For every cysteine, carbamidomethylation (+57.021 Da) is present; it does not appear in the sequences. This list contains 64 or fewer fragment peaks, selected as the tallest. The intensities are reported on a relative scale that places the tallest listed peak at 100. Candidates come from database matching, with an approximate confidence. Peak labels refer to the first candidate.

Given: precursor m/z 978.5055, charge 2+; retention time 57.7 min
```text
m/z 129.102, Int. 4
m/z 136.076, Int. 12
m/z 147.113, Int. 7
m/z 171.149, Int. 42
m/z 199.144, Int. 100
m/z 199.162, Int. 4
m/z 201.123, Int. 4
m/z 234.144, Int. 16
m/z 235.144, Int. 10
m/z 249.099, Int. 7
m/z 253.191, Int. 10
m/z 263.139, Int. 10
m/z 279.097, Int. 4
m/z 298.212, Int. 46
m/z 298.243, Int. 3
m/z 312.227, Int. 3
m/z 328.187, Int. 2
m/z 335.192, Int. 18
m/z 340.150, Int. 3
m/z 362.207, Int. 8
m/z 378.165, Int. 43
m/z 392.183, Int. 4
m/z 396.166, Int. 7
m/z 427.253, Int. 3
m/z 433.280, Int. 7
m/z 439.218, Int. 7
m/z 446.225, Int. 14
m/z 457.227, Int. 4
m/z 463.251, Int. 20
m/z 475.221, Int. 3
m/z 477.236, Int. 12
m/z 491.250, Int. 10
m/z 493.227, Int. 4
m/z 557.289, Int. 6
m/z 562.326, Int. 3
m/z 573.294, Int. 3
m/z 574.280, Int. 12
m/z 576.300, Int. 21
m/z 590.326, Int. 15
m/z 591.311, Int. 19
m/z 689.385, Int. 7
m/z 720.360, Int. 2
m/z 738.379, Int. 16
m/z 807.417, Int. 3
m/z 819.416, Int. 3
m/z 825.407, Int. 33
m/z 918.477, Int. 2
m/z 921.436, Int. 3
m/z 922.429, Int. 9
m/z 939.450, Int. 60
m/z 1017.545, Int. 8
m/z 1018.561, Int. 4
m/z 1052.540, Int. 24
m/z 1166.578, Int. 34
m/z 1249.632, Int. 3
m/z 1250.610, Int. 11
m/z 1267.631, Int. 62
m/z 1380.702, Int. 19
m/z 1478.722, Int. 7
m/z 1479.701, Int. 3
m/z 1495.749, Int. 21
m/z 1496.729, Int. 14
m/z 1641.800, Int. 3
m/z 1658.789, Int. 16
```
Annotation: 147.11 y1 +K, 234.14 y2 +S, 335.19 y3 +T, 463.25 y4 +Q, 591.31 y5 +Q, 738.38 y6 +F, 825.41 y7 +S, 939.45 y8 +N, 1052.54 y9 +L, 1166.58 y10 +N, 1267.63 y11 +T, 1380.70 y12 +I, 1495.75 y13 +D, 1658.79 y14 +Y, 199.14 b2 +VV, 298.21 b3 +V, 576.30 b5 +YD, 689.39 b6 +I, 129.10 y1-18, 446.23 y4-17, 573.29 y5-18, 574.28 y5-17, 720.36 y6-18, 921.44 y8-18, 922.43 y8-17, 1250.61 y11-17, 1478.72 y13-17, 171.15 a2, 235.14 int. VY-28, 263.14 int. VY, 279.10 int. YD, 362.21 int. VVY, 378.17 int. VYD, 392.18 int. YDI, 477.24 int. VVYD, 491.25 int. VYDI, 493.23 int. YDIT, 136.08 Y immonium
Shortlist:
1. VVVYDITNLNSFQQTSK	confident
Calculated monoisotopic mass: 1955.0000 Da | Precursor error: -1.8 ppm | Matched intensity: 85% | Bond coverage: 15 of 16 | Protein's organism: Homo sapiens

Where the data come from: organism=Homo sapiens. These are HCD spectra.